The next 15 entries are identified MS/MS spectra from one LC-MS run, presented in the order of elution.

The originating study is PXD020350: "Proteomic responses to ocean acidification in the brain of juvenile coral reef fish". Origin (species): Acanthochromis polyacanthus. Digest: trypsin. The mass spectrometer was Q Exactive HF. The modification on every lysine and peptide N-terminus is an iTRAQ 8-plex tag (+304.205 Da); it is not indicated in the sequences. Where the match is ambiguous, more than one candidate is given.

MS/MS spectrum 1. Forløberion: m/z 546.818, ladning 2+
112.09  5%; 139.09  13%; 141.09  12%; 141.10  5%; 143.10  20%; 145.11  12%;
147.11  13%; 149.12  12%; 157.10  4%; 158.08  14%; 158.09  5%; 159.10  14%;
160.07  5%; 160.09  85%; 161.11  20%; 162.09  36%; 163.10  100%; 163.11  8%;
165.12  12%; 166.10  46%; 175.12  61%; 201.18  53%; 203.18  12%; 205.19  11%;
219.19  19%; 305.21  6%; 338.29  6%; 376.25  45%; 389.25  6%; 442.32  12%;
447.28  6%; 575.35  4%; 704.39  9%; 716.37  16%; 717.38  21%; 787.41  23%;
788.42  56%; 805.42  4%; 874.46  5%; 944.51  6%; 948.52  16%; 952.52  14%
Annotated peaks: 175.12 (y1 +R), 389.25 (y3 +TL), 717.38 (y6 +AQE), 376.25 (b1 +A), 447.28 (b2 +A), 575.35 (b3 +Q), 704.39 (b4 +E), 805.42 (b5 +T), 158.09 (y1-NH3), 787.41 (b5-H2O), 788.42 (b5-NH3), 112.09 (imm. R-NH3), 305.21 (cleaved tag)
Peptide: AAQETLR
How sure: 0.99
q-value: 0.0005

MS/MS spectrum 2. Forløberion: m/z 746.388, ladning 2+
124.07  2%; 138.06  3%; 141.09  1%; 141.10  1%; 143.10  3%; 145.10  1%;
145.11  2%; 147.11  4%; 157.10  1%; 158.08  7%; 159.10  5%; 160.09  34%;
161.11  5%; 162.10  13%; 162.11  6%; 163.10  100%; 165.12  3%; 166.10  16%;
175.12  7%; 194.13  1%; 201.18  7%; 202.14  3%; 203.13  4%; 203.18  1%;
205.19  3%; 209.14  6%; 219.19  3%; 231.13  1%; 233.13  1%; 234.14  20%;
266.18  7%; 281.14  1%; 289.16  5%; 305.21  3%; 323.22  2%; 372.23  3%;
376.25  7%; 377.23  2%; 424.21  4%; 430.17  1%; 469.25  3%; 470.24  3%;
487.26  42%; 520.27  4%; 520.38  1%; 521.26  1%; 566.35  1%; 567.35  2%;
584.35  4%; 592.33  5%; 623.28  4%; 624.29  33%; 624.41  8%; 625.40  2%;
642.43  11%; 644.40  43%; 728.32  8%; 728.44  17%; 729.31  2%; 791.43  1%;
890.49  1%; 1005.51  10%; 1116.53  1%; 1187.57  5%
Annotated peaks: 175.12 (y1 +R), 487.26 (y4 +PSQ), 1116.53 (y10), 376.25 (b1 +A), 592.33 (b3 +TD), 791.43 (b5 +QA), 890.49 (b6 +V), 1005.51 (b7 +D), 469.25 (y4-H2O), 470.24 (y4-NH3), 305.21 (cleaved tag)
Peptide: ATDQAVDPSQR
How sure: 0.99
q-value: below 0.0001
Source protein: Protocadherin-16 (A0A3Q1EDN5)
Protein's organism: Acanthochromis polyacanthus

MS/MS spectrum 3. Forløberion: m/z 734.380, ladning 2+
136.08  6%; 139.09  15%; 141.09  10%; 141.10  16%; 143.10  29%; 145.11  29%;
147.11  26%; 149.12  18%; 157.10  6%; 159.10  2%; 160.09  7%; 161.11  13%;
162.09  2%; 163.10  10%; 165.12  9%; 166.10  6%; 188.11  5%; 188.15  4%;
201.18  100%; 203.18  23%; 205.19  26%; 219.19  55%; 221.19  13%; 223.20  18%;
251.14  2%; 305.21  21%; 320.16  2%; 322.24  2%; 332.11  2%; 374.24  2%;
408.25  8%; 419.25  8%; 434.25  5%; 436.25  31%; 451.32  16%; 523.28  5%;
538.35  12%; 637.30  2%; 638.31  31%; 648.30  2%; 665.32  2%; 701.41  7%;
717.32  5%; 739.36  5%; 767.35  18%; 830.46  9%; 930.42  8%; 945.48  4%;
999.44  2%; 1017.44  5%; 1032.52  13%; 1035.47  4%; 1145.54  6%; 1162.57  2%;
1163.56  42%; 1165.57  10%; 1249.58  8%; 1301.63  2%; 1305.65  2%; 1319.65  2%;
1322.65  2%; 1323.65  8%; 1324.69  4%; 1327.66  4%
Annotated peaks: 451.32 (y1 +K), 538.35 (y2 +S), 701.41 (y3 +Y), 830.46 (y4 +E), 945.48 (y5 +D), 1032.52 (y6 +S), 436.25 (b1 +M), 523.28 (b2 +S), 638.31 (b3 +D), 767.35 (b4 +E), 930.42 (b5 +Y), 1017.44 (b6 +S), 999.44 (b6-H2O), 408.25 (a1), 739.36 (a4), 332.11 (int SDE), 136.08 (imm. Y), 305.21 (cleaved tag)
Peptide: MSDEYSK
How sure: 0.99
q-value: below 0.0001
Source protein: Synaptic vesicle glycoprotein 2A (A0A3Q1GMT9)
Protein's organism: Acanthochromis polyacanthus

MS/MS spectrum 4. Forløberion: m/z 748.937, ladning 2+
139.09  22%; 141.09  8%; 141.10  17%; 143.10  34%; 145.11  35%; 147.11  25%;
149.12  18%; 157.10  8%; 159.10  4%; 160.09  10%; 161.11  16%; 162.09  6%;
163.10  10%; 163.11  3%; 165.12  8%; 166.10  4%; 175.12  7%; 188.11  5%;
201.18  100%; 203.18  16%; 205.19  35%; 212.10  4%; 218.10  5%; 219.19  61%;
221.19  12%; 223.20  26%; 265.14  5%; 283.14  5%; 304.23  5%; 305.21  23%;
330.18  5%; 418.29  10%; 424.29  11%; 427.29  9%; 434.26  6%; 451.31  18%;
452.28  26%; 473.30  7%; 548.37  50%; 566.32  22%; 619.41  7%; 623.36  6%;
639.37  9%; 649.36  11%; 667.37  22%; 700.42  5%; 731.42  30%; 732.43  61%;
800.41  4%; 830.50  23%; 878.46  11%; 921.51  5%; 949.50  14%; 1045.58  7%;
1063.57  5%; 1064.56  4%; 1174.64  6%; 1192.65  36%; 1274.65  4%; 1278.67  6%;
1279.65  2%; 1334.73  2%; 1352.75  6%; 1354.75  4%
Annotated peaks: 451.31 (y1 +K), 548.37 (y2 +P), 619.41 (y3 +A), 830.50 (y5 +PN), 1045.58 (y7 +NT), 452.28 (b1 +F), 566.32 (b2 +N), 667.37 (b3 +T), 878.46 (b5 +PN), 949.50 (b6 +A), 649.36 (b3-H2O), 424.29 (a1), 639.37 (a3), 921.51 (a6), 283.14 (int PNA), 305.21 (cleaved tag)
Peptide: FNTPNAPK
How sure: 0.99
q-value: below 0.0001

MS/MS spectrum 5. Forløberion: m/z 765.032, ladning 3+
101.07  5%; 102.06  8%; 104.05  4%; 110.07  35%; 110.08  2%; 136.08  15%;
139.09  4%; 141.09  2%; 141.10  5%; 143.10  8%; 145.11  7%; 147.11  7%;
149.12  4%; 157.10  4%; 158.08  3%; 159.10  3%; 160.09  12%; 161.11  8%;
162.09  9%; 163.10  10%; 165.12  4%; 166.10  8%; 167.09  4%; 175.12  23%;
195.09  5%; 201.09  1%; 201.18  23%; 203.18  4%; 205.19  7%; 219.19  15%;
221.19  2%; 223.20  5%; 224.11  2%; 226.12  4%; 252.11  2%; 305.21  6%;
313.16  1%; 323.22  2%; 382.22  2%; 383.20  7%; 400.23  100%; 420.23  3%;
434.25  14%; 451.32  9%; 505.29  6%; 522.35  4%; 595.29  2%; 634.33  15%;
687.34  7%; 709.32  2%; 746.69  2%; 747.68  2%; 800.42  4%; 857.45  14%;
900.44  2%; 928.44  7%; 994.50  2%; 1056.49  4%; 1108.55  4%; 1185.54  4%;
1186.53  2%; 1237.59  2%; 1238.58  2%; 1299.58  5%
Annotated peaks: 175.12 (y1 +R), 400.23 (y3 +PQ), 687.34 (y6 +TAD), 800.42 (y7 +L), 857.45 (y8 +G), 994.50 (y9 +H), 1108.55 (y11 +GG), 1237.59 (y12 +E), 434.25 (b1 +E), 505.29 (b2 +A), 634.33 (b3 +E), 928.44 (b5 +MY), 1056.49 (b6 +Q), 1185.54 (b7 +E), 1299.58 (b9 +GG), 382.22 (y3-H2O), 383.20 (y3-NH3), 900.44 (a5), 167.09 (int GH-CO), 195.09 (int GH), 201.09 (int AE), 226.12 (int PQ), 252.11 (int GGH), 101.07 (imm. Q), 102.06 (imm. E), 104.05 (imm. M), 110.07 (imm. H), 136.08 (imm. Y), 305.21 (cleaved tag)
Peptide: EAEMYQEGGHGLTADPQR
How sure: 0.99
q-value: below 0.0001

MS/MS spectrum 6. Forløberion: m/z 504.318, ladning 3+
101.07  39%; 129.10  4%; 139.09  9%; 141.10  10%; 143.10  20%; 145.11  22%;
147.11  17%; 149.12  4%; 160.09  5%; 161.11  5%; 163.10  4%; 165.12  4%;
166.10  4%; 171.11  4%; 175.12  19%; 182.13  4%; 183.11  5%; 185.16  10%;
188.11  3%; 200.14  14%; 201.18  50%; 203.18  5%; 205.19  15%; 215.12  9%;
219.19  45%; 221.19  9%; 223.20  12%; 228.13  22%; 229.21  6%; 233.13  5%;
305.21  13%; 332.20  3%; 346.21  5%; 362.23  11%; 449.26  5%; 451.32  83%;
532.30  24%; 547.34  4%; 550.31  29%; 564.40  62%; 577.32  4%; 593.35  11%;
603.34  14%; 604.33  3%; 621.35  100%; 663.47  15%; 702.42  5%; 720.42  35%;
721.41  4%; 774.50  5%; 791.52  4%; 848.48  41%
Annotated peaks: 451.32 (y1 +K), 564.40 (y2 +L), 663.47 (y3 +V), 791.52 (y4 +Q), 362.23 (b1 +G), 449.26 (b2 +S), 550.31 (b3 +T), 621.35 (b4 +A), 720.42 (b5 +V), 848.48 (b6 +Q), 774.50 (y4-NH3), 532.30 (b3-H2O), 603.34 (b4-H2O), 593.35 (a4), 171.11 (int AV), 200.14 (int VQ-CO), 228.13 (int VQ), 101.07 (imm. Q), 305.21 (cleaved tag)
Peptide: GSTAVQVLK
How sure: 0.99
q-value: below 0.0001

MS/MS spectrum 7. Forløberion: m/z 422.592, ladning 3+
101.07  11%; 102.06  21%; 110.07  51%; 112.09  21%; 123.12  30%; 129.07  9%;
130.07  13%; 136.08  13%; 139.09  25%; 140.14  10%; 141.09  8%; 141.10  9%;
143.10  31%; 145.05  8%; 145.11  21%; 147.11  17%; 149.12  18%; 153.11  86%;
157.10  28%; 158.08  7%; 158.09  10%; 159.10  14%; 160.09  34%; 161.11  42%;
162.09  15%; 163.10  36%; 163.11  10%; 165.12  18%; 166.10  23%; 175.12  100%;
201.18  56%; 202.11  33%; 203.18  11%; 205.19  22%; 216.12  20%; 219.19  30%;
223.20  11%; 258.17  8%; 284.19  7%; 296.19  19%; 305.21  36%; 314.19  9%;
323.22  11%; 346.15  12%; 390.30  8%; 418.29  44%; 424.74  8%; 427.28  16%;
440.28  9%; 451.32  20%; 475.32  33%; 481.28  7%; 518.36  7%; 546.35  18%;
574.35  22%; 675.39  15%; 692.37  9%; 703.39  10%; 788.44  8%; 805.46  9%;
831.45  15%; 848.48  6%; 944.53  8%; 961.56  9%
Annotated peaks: 175.12 (y1 +R), 296.19 (y4^2+ +FLR), 848.48 (y7 +GAE), 424.74 (y7^2+), 418.29 (b1 +I), 475.32 (b2 +G), 546.35 (b3 +A), 675.39 (b4 +E), 158.09 (y1-NH3), 314.19 (y2-NH3), 427.28 (y3-NH3), 574.35 (y4-NH3), 703.39 (y5-NH3), 831.45 (y7-NH3), 390.30 (a1), 518.36 (a3), 102.06 (imm. E), 112.09 (imm. R-NH3), 305.21 (cleaved tag)
Peptide: IGAEFLRR
How sure: 0.99
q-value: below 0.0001
Source protein: Aspartate aminotransferase (A0A3Q1H9V7)
Protein's organism: Acanthochromis polyacanthus

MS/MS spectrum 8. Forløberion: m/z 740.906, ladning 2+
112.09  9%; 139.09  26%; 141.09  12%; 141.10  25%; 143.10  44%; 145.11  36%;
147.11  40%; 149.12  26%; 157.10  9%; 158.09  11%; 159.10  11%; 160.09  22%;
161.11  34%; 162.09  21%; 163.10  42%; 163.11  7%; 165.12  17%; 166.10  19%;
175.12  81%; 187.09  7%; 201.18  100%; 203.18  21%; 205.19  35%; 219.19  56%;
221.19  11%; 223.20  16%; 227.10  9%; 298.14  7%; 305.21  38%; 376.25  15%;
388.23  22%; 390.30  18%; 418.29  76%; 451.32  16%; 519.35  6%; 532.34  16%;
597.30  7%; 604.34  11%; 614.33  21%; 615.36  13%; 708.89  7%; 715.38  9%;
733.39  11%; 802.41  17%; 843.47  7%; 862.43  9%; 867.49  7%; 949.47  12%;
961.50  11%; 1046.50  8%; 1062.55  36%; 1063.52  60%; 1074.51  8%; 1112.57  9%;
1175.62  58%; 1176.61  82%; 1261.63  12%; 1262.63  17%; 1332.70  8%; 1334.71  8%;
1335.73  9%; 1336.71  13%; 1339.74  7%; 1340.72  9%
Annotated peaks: 175.12 (y1 +R), 388.23 (y4 +AAA), 614.33 (y6 +PE), 715.38 (y7 +T), 802.41 (y8 +S), 949.47 (y9 +F), 1063.52 (y10 +N), 418.29 (b1 +I), 532.34 (b2 +N), 867.49 (b5 +FST), 158.09 (y1-NH3), 597.30 (y6-NH3), 1046.50 (y10-NH3), 390.30 (a1), 298.14 (int PEA), 112.09 (imm. R-NH3)
Peptide: INFSTPEAAAR
How sure: 0.99
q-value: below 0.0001
Probably co-isolated: LTVEEATASVR (2+, m/z 740.42): 519.35 (b2), 604.34 (y6), 862.43 (y8), 961.50 (y9), 1062.55 (y10)

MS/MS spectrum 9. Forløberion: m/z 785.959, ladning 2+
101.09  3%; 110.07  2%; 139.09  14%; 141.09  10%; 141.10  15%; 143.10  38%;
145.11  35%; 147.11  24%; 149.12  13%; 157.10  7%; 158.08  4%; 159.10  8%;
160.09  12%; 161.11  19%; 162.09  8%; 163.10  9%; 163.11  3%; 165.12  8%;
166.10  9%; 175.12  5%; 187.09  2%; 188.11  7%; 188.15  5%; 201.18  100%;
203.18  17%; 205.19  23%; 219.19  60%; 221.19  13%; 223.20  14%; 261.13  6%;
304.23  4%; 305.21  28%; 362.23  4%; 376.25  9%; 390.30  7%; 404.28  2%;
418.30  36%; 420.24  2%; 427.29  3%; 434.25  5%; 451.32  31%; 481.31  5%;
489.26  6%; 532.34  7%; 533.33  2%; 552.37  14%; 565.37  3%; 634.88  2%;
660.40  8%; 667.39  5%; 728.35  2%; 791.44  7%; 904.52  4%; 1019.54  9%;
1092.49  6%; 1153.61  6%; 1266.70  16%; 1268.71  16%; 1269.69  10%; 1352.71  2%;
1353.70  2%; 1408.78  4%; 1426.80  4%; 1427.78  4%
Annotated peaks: 451.32 (y1 +K), 552.37 (y2 +T), 667.39 (y3 +D), 1153.61 (y7), 418.30 (b1 +I), 532.34 (b2 +N), 660.40 (b3 +Q), 791.44 (b4 +M), 904.52 (b5 +L), 1019.54 (b6 +D), 390.30 (a1), 305.21 (cleaved tag)
Peptide: INQMLDTK
How sure: 0.99
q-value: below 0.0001
Source protein: Myosin-4-like (A0A3Q1GZK9)
Protein's organism: Acanthochromis polyacanthus

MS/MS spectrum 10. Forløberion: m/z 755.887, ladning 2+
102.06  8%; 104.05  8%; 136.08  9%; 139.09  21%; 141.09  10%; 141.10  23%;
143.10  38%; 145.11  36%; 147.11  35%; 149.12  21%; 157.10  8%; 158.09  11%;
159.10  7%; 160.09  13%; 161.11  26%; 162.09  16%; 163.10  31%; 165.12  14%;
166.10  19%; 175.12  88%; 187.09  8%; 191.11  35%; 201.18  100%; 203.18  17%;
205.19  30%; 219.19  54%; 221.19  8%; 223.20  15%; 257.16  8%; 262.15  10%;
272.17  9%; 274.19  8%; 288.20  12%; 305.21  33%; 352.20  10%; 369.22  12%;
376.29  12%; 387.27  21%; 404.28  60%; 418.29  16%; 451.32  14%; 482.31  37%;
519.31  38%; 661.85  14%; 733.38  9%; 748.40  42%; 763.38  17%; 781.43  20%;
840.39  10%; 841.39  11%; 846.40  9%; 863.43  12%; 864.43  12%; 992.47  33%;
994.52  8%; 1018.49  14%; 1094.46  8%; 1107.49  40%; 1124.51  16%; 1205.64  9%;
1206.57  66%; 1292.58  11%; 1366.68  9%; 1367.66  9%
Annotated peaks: 175.12 (y1 +R), 274.19 (y2 +V), 387.27 (y3 +L), 748.40 (y6 +TME), 863.43 (y7 +D), 992.47 (y8 +E), 1107.49 (y9 +D), 404.28 (b1 +V), 519.31 (b2 +D), 763.38 (b4 +ED), 864.43 (b5 +T), 1124.51 (b7 +ME), 158.09 (y1-NH3), 257.16 (y2-NH3), 846.40 (b5-H2O), 376.29 (a1), 102.06 (imm. E), 104.05 (imm. M), 305.21 (cleaved tag)
Peptide: VDEDTMELVR
How sure: 0.99
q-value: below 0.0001
Source protein: Arachidonate--CoA ligase (A0A3Q1FS66)
Protein's organism: Acanthochromis polyacanthus

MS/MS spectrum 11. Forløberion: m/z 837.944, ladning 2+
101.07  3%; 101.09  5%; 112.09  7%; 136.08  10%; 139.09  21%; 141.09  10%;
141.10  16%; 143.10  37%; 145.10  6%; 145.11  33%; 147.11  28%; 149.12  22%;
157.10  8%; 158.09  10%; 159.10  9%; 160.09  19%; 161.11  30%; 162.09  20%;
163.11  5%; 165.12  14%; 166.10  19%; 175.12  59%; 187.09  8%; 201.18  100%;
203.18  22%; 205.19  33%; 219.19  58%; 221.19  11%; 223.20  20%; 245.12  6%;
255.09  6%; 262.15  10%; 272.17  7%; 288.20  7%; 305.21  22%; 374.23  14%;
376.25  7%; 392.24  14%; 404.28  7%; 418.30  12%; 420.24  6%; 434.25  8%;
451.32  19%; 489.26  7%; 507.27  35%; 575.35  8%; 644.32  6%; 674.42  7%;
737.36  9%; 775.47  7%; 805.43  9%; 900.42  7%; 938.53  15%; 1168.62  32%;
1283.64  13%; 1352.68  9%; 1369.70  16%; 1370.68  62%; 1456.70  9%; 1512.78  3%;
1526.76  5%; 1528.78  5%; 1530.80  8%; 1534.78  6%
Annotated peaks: 175.12 (y1 +R), 262.15 (y2 +S), 575.35 (y5 +SLI), 674.42 (y6 +V), 775.47 (y7 +T), 938.53 (y8 +Y), 1168.62 (y10 +TE), 1283.64 (y11 +D), 392.24 (b1 +S), 507.27 (b2 +D), 737.36 (b4 +TE), 900.42 (b5 +Y), 158.09 (y1-NH3), 245.12 (y2-NH3), 489.26 (b2-H2O), 112.09 (imm. R-NH3), 136.08 (imm. Y), 305.21 (cleaved tag)
Peptide: SDTEYTVSLISR
How sure: 0.99
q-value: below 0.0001
Source protein: Tenascin C (A0A3Q1GC78)
Protein's organism: Acanthochromis polyacanthus

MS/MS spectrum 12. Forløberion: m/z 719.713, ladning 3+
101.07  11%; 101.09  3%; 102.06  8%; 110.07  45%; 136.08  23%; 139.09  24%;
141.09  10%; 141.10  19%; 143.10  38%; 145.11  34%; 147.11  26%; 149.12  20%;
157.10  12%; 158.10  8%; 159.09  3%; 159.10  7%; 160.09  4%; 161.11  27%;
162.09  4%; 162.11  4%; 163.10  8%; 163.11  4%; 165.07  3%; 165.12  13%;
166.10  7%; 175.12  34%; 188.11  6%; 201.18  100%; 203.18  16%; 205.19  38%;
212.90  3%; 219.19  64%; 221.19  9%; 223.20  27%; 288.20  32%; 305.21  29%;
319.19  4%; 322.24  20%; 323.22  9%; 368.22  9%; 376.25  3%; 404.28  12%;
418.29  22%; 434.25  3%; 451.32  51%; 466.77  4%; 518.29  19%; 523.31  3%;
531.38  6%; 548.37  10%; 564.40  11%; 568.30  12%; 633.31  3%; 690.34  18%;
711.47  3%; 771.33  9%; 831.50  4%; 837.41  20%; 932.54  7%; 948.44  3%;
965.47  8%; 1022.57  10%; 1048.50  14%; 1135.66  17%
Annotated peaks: 175.12 (y1 +R), 288.20 (y2 +I), 518.29 (y4 +TE), 633.31 (y5 +D), 690.34 (y6 +G), 837.41 (y7 +F), 965.47 (y8 +Q), 831.50 (b4), 932.54 (b5 +T), 466.77 (b5^2+), 523.31 (b6^2+ +L), 948.44 (y8-NH3), 1048.50 (y9-CH4SO), 101.07 (imm. Q), 102.06 (imm. E)
Peptide: REIQTLM(ox)QFGDTEIR
How sure: 0.90
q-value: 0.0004

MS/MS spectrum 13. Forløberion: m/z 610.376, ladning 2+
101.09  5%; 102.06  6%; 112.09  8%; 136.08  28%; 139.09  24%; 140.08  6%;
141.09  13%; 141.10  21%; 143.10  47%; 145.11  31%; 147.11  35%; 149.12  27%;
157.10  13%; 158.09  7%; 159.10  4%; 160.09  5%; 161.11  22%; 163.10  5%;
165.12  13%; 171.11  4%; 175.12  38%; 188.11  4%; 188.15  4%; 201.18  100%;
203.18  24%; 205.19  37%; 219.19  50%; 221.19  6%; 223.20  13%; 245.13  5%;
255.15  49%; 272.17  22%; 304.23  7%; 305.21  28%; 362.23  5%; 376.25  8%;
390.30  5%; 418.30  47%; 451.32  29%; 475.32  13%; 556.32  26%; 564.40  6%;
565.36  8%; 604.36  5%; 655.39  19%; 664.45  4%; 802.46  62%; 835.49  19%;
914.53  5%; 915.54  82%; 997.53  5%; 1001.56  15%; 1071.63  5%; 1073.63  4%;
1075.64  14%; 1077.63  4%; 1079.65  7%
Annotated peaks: 175.12 (y1 +R), 272.17 (y2 +P), 556.32 (y5 +GNL), 655.39 (y6 +V), 802.46 (y7 +F), 418.30 (b1 +I), 565.36 (b2 +F), 664.45 (b3 +V), 835.49 (b5 +GN), 158.09 (y1-NH3), 255.15 (y2-NH3), 390.30 (a1), 112.09 (imm. R-NH3)
Peptide: IFVGNLPR
How sure: 0.99
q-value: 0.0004
Source protein: RNA binding motif protein 4.3 (A0A3Q1EDI1)
Protein's organism: Acanthochromis polyacanthus

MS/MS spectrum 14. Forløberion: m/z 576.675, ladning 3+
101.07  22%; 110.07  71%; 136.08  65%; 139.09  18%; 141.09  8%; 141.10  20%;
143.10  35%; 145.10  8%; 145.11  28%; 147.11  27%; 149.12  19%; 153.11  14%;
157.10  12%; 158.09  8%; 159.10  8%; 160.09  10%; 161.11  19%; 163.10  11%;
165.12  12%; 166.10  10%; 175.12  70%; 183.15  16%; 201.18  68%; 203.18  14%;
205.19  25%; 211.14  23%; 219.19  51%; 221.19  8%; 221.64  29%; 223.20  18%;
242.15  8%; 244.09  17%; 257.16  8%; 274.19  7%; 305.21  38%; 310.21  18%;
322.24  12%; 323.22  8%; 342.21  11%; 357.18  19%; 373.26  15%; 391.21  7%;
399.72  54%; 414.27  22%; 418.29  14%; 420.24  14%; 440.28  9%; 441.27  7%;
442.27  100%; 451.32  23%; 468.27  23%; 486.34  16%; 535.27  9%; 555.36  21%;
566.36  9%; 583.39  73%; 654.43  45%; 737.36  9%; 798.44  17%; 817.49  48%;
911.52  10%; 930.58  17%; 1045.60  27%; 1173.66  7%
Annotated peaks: 175.12 (y1 +R), 274.19 (y2 +V), 373.26 (y3 +V), 486.34 (y4 +L), 583.39 (y5 +P), 654.43 (y6 +A), 817.49 (y7 +Y), 930.58 (y8 +L), 1045.60 (y9 +D), 1173.66 (y10 +Q), 442.27 (b1 +H), 221.64 (b1^2+), 555.36 (b2 +L), 342.21 (b3^2+ +Q), 798.44 (b4 +D), 399.72 (b4^2+), 911.52 (b5 +L), 158.09 (y1-NH3), 257.16 (y2-NH3), 566.36 (y5-NH3), 391.21 (b4-NH3^2+), 414.27 (a1), 183.15 (int PL-CO), 211.14 (int PL), 242.15 (int LQ), 244.09 (int QD), 310.21 (int PLV), 357.18 (int LQD), 101.07 (imm. Q), 110.07 (imm. H), 136.08 (imm. Y), 305.21 (cleaved tag)
Peptide: HLQDLYAPLVVR
How sure: 0.99
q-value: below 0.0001

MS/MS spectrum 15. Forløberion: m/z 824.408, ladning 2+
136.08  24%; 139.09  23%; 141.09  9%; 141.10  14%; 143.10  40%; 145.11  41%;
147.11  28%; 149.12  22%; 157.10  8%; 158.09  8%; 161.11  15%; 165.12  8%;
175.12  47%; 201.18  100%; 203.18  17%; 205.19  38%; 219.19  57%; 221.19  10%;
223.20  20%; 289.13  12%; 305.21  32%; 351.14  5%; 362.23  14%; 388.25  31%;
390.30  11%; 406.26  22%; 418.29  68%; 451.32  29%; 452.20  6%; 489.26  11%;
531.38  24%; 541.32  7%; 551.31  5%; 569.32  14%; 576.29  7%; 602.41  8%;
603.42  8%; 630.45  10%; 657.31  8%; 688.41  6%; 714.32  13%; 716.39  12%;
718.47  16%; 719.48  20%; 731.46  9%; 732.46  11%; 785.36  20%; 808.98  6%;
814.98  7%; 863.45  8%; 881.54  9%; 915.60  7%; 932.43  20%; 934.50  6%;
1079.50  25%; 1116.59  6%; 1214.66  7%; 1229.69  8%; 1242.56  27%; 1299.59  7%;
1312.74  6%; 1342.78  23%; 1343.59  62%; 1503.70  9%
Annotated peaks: 175.12 (y1 +R), 657.31 (y5), 714.32 (y6 +G), 785.36 (y7 +A), 932.43 (y8 +F), 1079.50 (y9 +F), 1242.56 (y10 +Y), 406.26 (b1 +T), 569.32 (b2 +Y), 716.39 (b3 +F), 863.45 (b4 +F), 934.50 (b5 +A), 158.09 (y1-NH3), 289.13 (y2-NH3), 452.20 (y3-NH3), 551.31 (b2-H2O), 541.32 (a2), 136.08 (imm. Y), 305.21 (cleaved tag)
Peptide: TYFFAGSTYMR
How sure: 0.99
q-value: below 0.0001
Source protein: Hemopexin (A0A3Q1ENM3)
Protein's organism: Acanthochromis polyacanthus